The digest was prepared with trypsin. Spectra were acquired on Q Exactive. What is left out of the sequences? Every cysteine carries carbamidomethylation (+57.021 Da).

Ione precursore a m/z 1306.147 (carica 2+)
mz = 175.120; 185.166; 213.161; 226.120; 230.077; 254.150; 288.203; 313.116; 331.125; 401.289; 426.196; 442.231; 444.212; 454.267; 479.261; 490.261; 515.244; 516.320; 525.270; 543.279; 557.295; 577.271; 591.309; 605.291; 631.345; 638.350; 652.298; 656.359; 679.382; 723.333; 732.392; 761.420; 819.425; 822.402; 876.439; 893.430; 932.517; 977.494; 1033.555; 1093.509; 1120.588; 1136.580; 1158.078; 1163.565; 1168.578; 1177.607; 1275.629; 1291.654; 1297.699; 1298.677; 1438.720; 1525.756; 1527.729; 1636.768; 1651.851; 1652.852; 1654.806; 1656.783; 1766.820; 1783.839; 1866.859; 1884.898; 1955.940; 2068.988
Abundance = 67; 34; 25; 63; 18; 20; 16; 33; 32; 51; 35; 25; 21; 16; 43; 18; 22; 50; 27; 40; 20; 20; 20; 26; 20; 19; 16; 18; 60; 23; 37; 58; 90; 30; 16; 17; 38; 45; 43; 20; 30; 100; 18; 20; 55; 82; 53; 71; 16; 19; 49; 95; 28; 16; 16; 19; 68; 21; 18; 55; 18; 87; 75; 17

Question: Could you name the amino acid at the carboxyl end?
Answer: The residue is arginine (R).

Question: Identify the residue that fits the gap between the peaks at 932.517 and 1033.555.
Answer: The match is threonine (T): gap 101.038, residue mass 101.048.

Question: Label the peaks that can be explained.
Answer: y1 = 175.12 | a2 = 185.17 | b2 = 213.16 | int(ND) = 230.08 | y2 = 288.20 | int(NDT-H2O) = 313.12 | int(NDT) = 331.13 | y3 = 401.29 | b4 = 442.23 | int(NDTL) = 444.21 | y4 = 516.32 | b5-H2O = 525.27 | b5 = 543.28 | y5 = 631.35 | b6-H2O = 638.35 | b6 = 656.36 | y6 = 732.39 | y7 = 819.43 | y8 = 932.52 | y9 = 1033.56 | y10 = 1120.59 | y11 = 1177.61 | y12 = 1291.65 | y13 = 1438.72 | y14 = 1525.76 | y15 = 1654.81 | y16-NH3 = 1766.82 | y16 = 1783.84 | y17-H2O = 1866.86 | y17 = 1884.90 | y18 = 1955.94 | y19 = 2068.99

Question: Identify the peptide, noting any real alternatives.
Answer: LVNDTLATEESFNGSTLSTDDLLR
Reliability: firm, 99%
Could also be: nothing close

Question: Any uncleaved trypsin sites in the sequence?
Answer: There are none.

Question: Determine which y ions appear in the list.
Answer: y1, y2, y3, y4, y5, y6, y7, y8, y9, y10, y11, y12, y13, y14, y15, y16, y17, y18 and y19.

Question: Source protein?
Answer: 3'(2'),5'-bisphosphate nucleotidase 1 (SAL1, Q42546), residues 92 to 115; the same sequence is also encoded elsewhere (other genes: 2).